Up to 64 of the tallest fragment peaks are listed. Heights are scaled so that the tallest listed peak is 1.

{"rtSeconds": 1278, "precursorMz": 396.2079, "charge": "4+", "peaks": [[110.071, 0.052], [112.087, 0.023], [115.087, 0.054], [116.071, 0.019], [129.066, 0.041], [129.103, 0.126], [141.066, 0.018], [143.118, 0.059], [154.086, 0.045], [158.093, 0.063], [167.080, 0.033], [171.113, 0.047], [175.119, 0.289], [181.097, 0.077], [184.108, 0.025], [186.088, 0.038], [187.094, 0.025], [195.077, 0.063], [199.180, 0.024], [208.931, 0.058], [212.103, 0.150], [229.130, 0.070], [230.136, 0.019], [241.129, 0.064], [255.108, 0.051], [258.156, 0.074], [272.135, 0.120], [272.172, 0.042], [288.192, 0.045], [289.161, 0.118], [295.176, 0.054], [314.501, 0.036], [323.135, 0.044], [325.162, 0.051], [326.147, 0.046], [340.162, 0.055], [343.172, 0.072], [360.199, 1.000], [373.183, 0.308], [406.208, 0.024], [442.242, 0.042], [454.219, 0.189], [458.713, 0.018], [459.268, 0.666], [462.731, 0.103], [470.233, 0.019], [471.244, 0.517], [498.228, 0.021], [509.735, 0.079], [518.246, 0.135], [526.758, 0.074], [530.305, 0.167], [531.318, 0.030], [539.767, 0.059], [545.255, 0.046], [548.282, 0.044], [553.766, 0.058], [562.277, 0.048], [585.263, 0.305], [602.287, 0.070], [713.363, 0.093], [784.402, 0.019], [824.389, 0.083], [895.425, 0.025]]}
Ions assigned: Imm-R-17 (112.09) | int(AV-28) (143.12) | y1-17 (158.09) | int(AV) (171.11) | y1 (175.12) | int(PN-28) (184.11) | int(AN) (186.09) | b3^2+ (187.09) | int(PN) (212.10) | y4^2+ (230.14) | b2-17 (241.13) | b2 (258.16) | y2-17 (272.14) | y2 (289.16) | int(PNQ) (340.16) | y3-17 (343.17) | y3 (360.20) | b3 (373.18) | y4-17 (442.24) | b8-17^2+ (454.22) | y4 (459.27) | b8^2+ (462.73) | b4 (470.23) | b9-17^2+ (518.25) | b9^2+ (526.76) | y5 (530.31) | y10-17^2+ (548.28) | b10-17^2+ (553.77) | b10^2+ (562.28) | b5 (585.26) | b6 (713.36)
Best match: TRDPDKPNQAVANR, almost certain, 99%
Chemical formula: C64H108N24O23
Theoretical neutral mass: 1580.8019 Da
Precursor error: +0.4 ppm
Matched intensity: 69%
Bonds covered: 11 of 13
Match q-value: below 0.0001
From protein: Ribose-phosphate pyrophosphokinase (prs, A0A9R0P699)
Residues: 203-216
Taxon: Amycolatopsis mediterranei
Observed mass: 1580.802 Da

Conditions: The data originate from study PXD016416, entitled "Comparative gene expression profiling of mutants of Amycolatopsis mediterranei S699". Biological source: Amycolatopsis mediterranei S699. Sample conditions: material: cells. Protease for the digest: trypsin. MS instrument: Q Exactive.